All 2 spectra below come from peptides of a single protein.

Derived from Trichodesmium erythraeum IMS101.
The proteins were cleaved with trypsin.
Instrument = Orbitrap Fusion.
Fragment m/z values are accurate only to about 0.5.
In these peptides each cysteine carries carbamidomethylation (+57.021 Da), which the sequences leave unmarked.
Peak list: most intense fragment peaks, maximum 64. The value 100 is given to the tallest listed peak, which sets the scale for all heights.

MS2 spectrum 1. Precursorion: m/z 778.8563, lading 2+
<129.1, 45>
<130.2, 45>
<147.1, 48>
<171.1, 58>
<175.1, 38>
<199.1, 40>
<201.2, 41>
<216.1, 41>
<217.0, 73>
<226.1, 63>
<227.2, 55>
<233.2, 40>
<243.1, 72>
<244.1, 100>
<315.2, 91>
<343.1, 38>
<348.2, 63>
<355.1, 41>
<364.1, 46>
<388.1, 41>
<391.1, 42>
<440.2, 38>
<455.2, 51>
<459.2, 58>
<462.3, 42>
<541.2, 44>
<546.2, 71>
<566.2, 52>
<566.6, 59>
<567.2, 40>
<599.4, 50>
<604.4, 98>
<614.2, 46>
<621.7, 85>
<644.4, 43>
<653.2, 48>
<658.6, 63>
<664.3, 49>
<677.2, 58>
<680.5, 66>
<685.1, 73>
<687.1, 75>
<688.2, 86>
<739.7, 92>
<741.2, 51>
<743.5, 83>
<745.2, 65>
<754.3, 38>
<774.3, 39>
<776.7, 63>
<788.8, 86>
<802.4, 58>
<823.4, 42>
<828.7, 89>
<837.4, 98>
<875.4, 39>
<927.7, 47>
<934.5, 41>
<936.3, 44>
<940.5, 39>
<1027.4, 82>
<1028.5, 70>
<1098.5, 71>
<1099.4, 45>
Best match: SENQASFEMAFAPK (confidence 0.99)
Fragment matches: 244.1 is y2, 315.2 is y3, 1027.4 is y9, 217.0 is b2, 1098.5 is y10, 226.1 is y2-H2O, 459.2 is b4, 664.3 is y6, 147.1 is y1, 1099.4 is y10 13C, 129.1 is y1-H2O, 462.3 is y4, 940.5 is y8

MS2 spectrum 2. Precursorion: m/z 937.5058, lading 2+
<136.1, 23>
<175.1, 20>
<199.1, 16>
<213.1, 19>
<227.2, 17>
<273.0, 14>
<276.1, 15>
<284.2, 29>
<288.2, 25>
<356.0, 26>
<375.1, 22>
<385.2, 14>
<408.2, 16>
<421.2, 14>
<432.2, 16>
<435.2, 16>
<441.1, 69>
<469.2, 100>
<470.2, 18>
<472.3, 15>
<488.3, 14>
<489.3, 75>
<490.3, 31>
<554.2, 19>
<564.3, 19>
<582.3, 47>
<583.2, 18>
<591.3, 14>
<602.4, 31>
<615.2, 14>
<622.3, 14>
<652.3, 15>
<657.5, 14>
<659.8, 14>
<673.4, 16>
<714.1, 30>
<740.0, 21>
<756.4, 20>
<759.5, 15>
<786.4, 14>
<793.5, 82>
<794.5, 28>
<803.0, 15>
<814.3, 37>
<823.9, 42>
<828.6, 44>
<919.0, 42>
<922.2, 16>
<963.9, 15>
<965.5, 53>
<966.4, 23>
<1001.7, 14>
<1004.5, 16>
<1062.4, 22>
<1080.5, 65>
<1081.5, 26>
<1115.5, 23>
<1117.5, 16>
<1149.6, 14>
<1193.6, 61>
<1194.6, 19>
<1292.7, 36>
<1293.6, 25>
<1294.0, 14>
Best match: (pyro)-QEDLIVLDTAPTGHLLR (confidence 0.99)
Fragment matches: 469.2 is b4, 793.5 is y7, 441.1 is a4, 1080.5 is y10, 1193.6 is y11, 965.5 is y9, 582.3 is b5, 1292.7 is y12, 356.0 is b3, 288.2 is y2, 1293.6 is y12 13C, 966.4 is y9 13C, 175.1 is y1, 564.3 is b5-H2O, 1194.6 is y11 13C, 213.1 is a2, 554.2 is a5, 583.2 is b5 13C, 470.2 is b4 13C

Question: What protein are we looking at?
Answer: Arsenite-activated ATPase ArsA (Tery_2327, Q112M5).

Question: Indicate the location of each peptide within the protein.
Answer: SENQASFEMAFAPK (434-447), QEDLIVLDTAPTGHLLR (477-493).

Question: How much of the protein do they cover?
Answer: 5% of the protein: 31 of 626 residues.